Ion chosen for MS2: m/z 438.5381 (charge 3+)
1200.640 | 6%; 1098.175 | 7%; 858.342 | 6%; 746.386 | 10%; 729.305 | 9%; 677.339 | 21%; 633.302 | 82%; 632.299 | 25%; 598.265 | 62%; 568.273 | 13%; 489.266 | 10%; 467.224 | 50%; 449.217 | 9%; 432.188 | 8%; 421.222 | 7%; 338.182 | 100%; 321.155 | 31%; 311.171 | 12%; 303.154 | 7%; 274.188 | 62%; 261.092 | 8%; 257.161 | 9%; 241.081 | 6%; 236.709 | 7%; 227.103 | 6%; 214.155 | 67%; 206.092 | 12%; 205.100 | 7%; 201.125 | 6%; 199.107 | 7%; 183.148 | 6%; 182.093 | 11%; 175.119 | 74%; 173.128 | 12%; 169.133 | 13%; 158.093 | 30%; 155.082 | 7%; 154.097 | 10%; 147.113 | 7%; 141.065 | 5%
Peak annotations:
338.182  y2
175.119  y1
598.265  y4
467.224  y3
321.155  y2-NH3
158.093  y1-NH3
568.273  b5-NH3
311.171  b3-NH3
182.093  b2-H2O
257.161  int(KQ)
449.217  y3-H2O
729.305  y5
261.092  int(EM)
858.342  y6
Peptide matches:
1. QAKQEMMEYR [0.99]
PTMs: none; Formula: C54H88N16O18S2; Precursor error: +1.6 ppm; Bonds covered: 6 of 9; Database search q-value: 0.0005; Protein: Desmin (DES, P17661); Location: 316-325; Observed mass: 1312.592 Da; Stretches of unproven order: Q1-Q4

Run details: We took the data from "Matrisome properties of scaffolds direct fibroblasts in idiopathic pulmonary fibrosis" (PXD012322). The biological material was derived from Homo sapiens. Protease: trypsin. Measured on Q Exactive (HCD).